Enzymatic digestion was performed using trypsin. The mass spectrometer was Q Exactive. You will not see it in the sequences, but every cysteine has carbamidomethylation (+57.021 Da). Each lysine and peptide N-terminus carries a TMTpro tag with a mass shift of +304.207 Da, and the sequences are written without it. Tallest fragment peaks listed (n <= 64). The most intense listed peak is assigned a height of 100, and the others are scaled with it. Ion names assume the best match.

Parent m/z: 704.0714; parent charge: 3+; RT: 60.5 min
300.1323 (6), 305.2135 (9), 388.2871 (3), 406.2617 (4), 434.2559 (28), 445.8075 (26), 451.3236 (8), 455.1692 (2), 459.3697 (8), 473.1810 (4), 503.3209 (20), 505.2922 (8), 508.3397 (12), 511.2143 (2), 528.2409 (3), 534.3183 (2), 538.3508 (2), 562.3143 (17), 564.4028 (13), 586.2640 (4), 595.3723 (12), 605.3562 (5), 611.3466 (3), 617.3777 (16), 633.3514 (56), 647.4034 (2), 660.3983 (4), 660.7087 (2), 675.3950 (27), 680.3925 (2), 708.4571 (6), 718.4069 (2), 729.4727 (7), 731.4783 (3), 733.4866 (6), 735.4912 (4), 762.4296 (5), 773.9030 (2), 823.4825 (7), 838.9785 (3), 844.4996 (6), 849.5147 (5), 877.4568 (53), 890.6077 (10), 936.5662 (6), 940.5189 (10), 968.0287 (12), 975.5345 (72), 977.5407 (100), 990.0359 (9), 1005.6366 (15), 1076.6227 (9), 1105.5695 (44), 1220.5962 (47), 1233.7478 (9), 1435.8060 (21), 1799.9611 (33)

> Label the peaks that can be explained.
y_2: 564.4028
y_5: 890.6077
y_5 2+: 445.8075
y_6: 1005.6366
y_6 2+: 503.3209
y_8: 1233.7478
y_8 2+: 617.3777
y_10: 1435.8060
y_10 2+: 718.4069
y_12 2+: 838.9785
b_1: 434.2559
b_2: 562.3143
b_3: 675.3950
b_4: 762.4296
b_5: 877.4568
b_7: 1105.5695
b_8: 1220.5962
b_11 2+: 773.9030
a_1: 406.2617
a_2: 534.3183
a_3: 647.4034
tag ion: 305.2135

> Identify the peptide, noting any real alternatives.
{"EQISDIDDAVRKL": "99%"}

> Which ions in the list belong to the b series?
b1, b2, b3, b4, b5, b7, b8 and b11.

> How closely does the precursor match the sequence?
The computed m/z is 704.0715; the error is therefore -0.1 ppm.